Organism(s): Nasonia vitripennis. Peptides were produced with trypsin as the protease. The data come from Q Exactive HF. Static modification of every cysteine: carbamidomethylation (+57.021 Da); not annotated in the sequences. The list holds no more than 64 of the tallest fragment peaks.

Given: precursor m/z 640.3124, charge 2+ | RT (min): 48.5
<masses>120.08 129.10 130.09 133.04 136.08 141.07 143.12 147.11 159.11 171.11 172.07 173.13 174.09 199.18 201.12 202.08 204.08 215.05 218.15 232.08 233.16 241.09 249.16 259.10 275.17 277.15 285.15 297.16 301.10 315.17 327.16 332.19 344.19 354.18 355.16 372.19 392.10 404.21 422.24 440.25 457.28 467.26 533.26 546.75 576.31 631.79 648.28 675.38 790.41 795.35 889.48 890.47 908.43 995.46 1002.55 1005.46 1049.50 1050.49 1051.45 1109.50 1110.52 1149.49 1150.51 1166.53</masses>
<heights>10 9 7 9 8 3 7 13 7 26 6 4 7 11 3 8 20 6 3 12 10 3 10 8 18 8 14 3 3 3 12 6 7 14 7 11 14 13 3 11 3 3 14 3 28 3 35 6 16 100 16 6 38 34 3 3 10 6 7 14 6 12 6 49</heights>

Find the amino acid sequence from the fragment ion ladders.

Neutral precursor mass: 1278.610 Da, from m/z 640.3124 at charge 2+.

y series | from C-terminus | start H2O + H+ (19.018):
y1 147.11: +128.09 = K
y2 218.15: +71.04 = A
y3 275.17: +57.02 = G
y4 404.21: +129.04 = E
y5 533.26: +129.05 = E
y6 648.28: +115.02 = D
y7 795.35: +147.07 = F
y8 908.43: +113.08 = L/I
y9 995.46: +87.03 = S
y10 1109.50: +114.04 = N
y11 1166.53: +57.03 = G
Gap from the last y ion to MH+: 113.09 = L/I

Reading from the N-terminal end, the b series starts at a proton (1.007):
b2 171.11: +170.10 = a mass that would fit A + V, or G + L/I
b3 285.15: +114.04 = N
b4 372.19: +87.04 = S
b(n) 1005.46: +633.27 = an open gap
MH+ less water exceeds the last b ion by 256.15, corresponding to a mass that would fit K + Q

The sequence assigned to this spectrum is IGNSLFDEEGAK, and its computed mass is 1278.609 Da. These steps cannot tell L from I.

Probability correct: 0.99
Ions assigned:
* 147.11 = y1 +K
* 218.15 = y2 +A
* 275.17 = y3 +G
* 404.21 = y4 +E
* 533.26 = y5 +E
* 648.28 = y6 +D
* 795.35 = y7 +F
* 908.43 = y8 +L
* 995.46 = y9 +S
* 1109.50 = y10 +N
* 1166.53 = y11 +G
* 171.11 = b2 +IG
* 285.15 = b3 +N
* 372.19 = b4 +S
* 1005.46 = b9
* 129.10 = y1-18
* 130.09 = y1-17
* 201.12 = y2-17
* 546.75 = y10-17^2
* 354.18 = b4-18
* 355.16 = b4-17
* 467.26 = b5-18
* 143.12 = a2
* 344.19 = a4
* 172.07 = int(GN)
* 174.09 = int(NS-28)
* 202.08 = int(NS)
* 241.09 = int(GNS-18)
* 259.10 = int(GNS)
* 297.16 = int(NSL-18)
* 315.17 = int(NSL)
* 120.08 = immonium F
Likely interfering peptide: CACVDVPFGGAK/2 at m/z 640.79, with b2 232.08, y4 332.19, b3 392.10, y6 576.31, y7 675.38, y8 790.41, y9 889.48, y10 1049.50